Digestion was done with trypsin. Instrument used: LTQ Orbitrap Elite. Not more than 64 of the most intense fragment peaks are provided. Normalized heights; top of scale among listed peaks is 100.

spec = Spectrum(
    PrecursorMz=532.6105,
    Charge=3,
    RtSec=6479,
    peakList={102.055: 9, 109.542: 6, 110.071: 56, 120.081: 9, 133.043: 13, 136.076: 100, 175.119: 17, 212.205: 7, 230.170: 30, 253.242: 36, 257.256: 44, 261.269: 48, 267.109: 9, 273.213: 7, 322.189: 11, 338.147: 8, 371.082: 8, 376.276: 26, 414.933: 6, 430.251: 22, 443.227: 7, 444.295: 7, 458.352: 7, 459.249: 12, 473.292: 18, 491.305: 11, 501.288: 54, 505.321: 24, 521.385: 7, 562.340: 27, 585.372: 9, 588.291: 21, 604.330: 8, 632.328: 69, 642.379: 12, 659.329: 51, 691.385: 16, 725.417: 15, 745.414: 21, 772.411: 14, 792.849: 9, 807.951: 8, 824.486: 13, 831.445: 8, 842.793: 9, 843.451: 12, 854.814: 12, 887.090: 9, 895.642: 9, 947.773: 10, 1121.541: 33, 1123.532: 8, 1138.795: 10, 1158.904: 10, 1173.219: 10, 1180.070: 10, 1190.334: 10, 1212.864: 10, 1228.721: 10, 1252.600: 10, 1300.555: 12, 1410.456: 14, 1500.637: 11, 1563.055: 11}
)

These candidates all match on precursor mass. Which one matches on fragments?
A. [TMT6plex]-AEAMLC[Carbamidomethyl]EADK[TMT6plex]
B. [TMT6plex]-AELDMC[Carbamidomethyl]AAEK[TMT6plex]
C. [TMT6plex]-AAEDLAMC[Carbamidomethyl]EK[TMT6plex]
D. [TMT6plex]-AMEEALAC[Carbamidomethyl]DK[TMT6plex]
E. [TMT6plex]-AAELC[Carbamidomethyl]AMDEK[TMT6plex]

Option A, [TMT6plex]-AEAMLC[Carbamidomethyl]EADK[TMT6plex]. Match counts for b and y ions: 8 for A, 3 for B, 3 for C, 2 for D and 3 for E.

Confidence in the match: confident
Fragment ions: 376.276 -> y1, 491.305 -> y2, 562.340 -> y3, 691.385 -> y4, 430.251 -> b2, 501.288 -> b3, 632.328 -> b4, 745.414 -> b5, 273.213 -> a1, 473.292 -> a3, 604.330 -> a4, 102.055 -> immonium E, 133.043 -> immonium C(cam), 230.170 -> tag ion
Looks chimeric with: [TMT6plex]-RAQEEYDAYIAEHFR [z=4] - 175.119 -> y1, 322.189 -> y2, 459.249 -> y3, 585.372 -> b3, 588.291 -> y4, 659.329 -> y5, 772.411 -> y6, 843.451 -> b5, 1121.541 -> b7